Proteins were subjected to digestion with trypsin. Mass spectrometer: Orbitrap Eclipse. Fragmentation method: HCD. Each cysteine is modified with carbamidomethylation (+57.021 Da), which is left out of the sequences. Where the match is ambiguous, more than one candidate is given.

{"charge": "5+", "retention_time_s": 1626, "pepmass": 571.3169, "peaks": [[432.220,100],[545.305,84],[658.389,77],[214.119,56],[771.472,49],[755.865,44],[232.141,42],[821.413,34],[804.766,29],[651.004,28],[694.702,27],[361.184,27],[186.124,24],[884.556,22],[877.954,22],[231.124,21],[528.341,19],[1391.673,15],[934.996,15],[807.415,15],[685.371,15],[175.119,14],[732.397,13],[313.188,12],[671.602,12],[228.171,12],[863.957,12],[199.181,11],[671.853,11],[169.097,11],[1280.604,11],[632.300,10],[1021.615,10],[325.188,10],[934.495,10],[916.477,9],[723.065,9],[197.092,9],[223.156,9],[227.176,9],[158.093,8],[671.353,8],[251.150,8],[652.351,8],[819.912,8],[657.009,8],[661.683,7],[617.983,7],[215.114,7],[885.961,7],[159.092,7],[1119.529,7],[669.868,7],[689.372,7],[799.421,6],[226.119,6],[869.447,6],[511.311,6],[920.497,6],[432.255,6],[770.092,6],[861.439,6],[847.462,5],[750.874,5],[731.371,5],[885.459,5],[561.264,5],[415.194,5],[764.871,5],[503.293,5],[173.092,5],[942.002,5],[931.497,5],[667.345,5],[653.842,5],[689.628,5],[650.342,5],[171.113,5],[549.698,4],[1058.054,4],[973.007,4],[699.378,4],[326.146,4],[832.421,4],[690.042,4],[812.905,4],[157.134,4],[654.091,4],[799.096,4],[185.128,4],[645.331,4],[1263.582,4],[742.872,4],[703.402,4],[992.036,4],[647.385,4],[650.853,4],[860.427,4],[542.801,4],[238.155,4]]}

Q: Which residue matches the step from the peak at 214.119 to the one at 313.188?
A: The spacing of 99.069 matches valine (V), whose residue mass is 99.068.

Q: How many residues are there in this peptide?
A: Number of residues: 25.

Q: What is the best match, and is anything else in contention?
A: VNVKPQVDRYTMQSGKHIILLAEGR (99%)

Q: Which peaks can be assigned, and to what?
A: {"157.134": "internal LA-CO", "158.093": "y1-NH3", "175.119": "y1", "185.128": "internal LA", "186.124": "a2", "197.092": "b2-NH3", "199.181": "internal II-CO", "214.119": "b2", "215.114": "y2-NH3", "223.156": "internal HI-CO", "226.119": "internal PQ", "227.176": "internal II", "228.171": "internal VK", "232.141": "y2", "251.150": "internal HI", "313.188": "b3", "325.188": "b6-NH3^2", "361.184": "y3", "415.194": "y4-NH3", "432.220": "y4", "511.311": "y9^2", "545.305": "y5", "647.385": "y12^2", "650.853": "b11^2", "657.009": "b17^3", "658.389": "y6", "694.702": "b18^3", "732.397": "b19^3", "770.092": "b20^3", "771.472": "y7", "804.766": "y21^3", "847.462": "y22^3", "884.556": "y8", "916.477": "b16^2", "1021.615": "y9"}

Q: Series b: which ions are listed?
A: b2, b3, b11, b16, b17, b18, b19 and b20.